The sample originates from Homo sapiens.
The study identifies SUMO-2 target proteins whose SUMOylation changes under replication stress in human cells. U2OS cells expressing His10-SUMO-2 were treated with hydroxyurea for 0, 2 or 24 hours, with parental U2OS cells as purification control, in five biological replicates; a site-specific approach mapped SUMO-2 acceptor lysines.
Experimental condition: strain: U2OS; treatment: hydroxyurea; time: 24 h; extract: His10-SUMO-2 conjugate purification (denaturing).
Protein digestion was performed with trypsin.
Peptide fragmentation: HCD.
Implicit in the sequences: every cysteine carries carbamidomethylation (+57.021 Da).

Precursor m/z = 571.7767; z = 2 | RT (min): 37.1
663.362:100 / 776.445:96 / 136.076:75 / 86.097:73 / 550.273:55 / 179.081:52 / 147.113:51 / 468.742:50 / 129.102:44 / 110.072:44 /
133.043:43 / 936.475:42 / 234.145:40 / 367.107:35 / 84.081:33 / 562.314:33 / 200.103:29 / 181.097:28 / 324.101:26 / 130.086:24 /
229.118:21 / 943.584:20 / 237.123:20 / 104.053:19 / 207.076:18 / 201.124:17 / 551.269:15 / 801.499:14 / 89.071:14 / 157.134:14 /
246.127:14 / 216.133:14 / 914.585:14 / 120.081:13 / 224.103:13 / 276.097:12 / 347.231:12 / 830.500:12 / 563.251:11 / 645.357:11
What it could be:
* [+43.0058]-YCLTCRVK (0.99)
Mods: carbamylation on the N-terminus; Formula: C47H79N15O14S2; Theoretical neutral mass: 1141.5372 Da; Share of listed intensity explained: 61%; Observed mass: 1141.539 Da
Interpreted peaks:
663.362:100 (y5+) / 776.445:96 (y6+) / 136.076:75 (Imm-Y) / 86.097:73 (Imm-L/I) / 550.273:55 (?) / 179.081:52 (a1+) / 147.113:51 (y1+) / 468.742:50 (y7++) / 129.102:44 (y1-H2O+) / 110.072:44 (?) /
133.043:43 (Imm-C(cam)) / 936.475:42 (y7+) / 234.145:40 (?) / 367.107:35 (b2+) / 84.081:33 (Imm-K-NH3) / 562.314:33 (y4+) / 200.103:29 (?) / 181.097:28 (?) / 324.101:26 (?) / 130.086:24 (y1-NH3+) /
229.118:21 (?) / 943.584:20 (?) / 237.123:20 (?) / 104.053:19 (?) / 207.076:18 (b1+) / 201.124:17 (?) / 551.269:15 (?) / 801.499:14 (?) / 89.071:14 (?) / 157.134:14 (?) /
246.127:14 (?) / 216.133:14 (?) / 914.585:14 (?) / 120.081:13 (?) / 224.103:13 (?) / 276.097:12 (?) / 347.231:12 (?) / 830.500:12 (?) / 563.251:11 (?) / 645.357:11 (y5-H2O+)